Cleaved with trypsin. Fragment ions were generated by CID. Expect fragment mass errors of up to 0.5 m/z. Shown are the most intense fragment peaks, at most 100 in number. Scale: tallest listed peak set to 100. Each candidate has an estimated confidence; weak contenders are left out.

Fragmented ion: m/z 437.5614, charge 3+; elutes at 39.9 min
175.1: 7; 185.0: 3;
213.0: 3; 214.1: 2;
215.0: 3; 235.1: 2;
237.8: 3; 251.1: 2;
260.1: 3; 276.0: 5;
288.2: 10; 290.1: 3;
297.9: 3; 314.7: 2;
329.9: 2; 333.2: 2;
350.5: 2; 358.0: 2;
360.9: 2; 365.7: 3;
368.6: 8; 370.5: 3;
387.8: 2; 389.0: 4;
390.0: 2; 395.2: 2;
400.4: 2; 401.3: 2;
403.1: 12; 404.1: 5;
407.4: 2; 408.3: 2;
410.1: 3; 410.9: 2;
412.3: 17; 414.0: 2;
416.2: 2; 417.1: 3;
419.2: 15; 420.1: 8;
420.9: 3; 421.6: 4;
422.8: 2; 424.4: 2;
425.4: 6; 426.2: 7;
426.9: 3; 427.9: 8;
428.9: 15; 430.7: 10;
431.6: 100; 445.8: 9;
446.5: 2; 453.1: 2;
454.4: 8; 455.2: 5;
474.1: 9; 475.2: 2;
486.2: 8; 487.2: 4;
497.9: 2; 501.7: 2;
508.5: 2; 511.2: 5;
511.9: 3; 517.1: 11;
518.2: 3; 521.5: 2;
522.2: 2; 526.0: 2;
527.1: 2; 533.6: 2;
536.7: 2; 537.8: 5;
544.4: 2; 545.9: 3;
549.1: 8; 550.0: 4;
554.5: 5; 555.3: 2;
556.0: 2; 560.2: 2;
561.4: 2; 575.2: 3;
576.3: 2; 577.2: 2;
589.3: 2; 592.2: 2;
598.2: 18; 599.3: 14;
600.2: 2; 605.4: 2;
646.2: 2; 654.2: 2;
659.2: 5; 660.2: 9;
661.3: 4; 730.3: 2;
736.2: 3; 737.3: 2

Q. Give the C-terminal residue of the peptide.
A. Arginine (R)

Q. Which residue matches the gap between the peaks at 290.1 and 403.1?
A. The distance between the peaks is 113.0, which fits the residue mass of leucine or isoleucine (L/I), 113.1.

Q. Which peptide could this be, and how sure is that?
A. LHIGDEATALDR
Probability: 99%

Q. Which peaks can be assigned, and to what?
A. 175.1 is y1+; 288.2 is y5++; 290.1 is y2+; 403.1 is y3+; 404.1 is y3+ iso1; 419.2 is b8++; 431.6 is prec-H2O+++; 445.8 is y8++ or b9-H2O++; 454.4 is b9++; 474.1 is y4+ or y9++; 575.2 is y5+; 646.2 is y6+; 736.2 is b7+